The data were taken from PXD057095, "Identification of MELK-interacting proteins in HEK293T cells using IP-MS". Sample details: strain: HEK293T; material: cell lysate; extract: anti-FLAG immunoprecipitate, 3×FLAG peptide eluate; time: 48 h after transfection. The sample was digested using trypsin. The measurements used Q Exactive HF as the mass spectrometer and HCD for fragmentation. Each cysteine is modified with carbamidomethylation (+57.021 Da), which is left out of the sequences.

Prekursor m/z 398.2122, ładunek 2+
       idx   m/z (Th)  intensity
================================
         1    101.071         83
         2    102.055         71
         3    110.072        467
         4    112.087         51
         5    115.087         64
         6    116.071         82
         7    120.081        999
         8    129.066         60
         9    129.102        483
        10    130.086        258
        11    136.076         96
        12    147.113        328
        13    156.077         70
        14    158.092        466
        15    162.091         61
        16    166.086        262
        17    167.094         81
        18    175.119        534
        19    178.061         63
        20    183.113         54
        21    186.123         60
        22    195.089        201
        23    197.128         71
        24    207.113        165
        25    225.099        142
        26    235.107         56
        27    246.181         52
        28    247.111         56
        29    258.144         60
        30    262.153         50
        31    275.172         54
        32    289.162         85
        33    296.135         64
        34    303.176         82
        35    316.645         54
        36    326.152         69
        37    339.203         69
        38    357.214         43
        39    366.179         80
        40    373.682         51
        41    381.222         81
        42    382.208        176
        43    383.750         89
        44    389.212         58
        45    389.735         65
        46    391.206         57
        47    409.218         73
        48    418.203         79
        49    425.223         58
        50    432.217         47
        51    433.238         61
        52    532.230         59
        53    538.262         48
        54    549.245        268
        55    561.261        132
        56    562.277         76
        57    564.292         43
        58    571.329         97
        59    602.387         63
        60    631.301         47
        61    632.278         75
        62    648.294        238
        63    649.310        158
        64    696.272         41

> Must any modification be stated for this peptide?
None to report.

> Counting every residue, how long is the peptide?
Its length is 7 residues.

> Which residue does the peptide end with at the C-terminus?
Lysine (K)

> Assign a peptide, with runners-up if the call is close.
HSPPMVK
Match confidence: probable

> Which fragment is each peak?
129.102 is y1-H2O; 110.072 is immonium H; 147.113 is y1; 130.086 is y1-NH3; 649.310 is b6; 225.099 is b2; 571.329 is y5; 532.230 is b5-H2O; 389.212 is parent-H2O 2+; 246.181 is y2; 631.301 is b6-H2O

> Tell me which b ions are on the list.
b2 and b6.